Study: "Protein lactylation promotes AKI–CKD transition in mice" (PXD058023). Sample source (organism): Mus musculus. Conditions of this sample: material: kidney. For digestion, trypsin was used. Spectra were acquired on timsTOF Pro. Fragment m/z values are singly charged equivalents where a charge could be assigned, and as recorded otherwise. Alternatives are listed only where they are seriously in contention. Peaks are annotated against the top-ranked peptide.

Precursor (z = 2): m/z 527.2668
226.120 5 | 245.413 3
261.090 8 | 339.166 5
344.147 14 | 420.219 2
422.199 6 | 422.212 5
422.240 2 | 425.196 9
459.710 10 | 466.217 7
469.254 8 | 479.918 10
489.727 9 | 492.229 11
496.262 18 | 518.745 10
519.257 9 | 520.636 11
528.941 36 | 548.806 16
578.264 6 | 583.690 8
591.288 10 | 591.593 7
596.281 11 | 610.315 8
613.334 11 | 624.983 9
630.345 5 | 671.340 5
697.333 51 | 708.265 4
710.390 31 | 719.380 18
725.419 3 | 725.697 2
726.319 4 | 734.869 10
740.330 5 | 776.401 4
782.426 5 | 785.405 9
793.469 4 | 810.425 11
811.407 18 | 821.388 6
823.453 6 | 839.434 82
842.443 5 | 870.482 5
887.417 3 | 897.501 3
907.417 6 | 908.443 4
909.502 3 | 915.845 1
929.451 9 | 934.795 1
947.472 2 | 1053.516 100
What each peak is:
344.147 b3
420.219 y6++
496.262 y4
518.745 precursor-NH3++
710.390 y5
839.434 y6
907.417 b7
Hits:
1. DVEK[hydroxyisobutyryl]AFMK: 0.90
PTMs: hydroxyisobutyrylation on K4; Elemental formula: C47H76N10O15S; Precursor error: -2.1 ppm; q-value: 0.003; From protein: Hydroxymethylglutaryl-CoA synthase, cytoplasmic (Hmgcs1, Q8JZK9); Order taken from the database: D1-V2, A5-M7